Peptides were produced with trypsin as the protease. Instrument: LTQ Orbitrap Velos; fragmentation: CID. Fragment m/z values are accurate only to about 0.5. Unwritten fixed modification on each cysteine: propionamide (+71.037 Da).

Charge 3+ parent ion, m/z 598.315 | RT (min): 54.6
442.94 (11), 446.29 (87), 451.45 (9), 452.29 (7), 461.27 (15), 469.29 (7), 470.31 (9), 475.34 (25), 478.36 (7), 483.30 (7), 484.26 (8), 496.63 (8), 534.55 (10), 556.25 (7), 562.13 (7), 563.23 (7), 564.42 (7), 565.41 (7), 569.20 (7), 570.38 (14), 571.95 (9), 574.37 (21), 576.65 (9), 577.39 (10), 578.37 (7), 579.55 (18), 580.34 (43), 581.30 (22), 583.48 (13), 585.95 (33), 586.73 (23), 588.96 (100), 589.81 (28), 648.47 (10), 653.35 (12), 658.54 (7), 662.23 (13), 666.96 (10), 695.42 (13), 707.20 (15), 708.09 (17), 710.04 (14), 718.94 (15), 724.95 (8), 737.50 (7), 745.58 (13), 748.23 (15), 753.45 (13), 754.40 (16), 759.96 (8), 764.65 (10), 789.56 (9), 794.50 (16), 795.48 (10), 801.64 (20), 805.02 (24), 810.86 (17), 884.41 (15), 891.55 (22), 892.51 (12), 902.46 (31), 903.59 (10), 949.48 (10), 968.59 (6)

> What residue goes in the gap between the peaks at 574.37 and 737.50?
A difference of 163.13 is observed; it matches tyrosine (Y), residue mass 163.06.

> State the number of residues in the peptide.
It has 17 residues.

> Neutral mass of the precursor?
A neutral mass of 1791.923 Da follows from (m/z − 1.00728) × 3.

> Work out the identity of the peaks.
446.29 -> y8²⁺; 461.27 -> y4; 470.31 -> b5; 574.37 -> y5; 666.96 -> b13²⁺; 718.94 -> y13²⁺; 737.50 -> y6; 754.40 -> y14²⁺; 794.50 -> y7; 795.48 -> y7 M+1; 810.86 -> y15²⁺; 891.55 -> y8; 892.51 -> y8 M+1; 902.46 -> b9; 903.59 -> b9 M+1

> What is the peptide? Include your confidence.
ATLALSDETPGYIVNTK (confidence 0.99)

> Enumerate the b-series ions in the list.
b5, b9 and b13.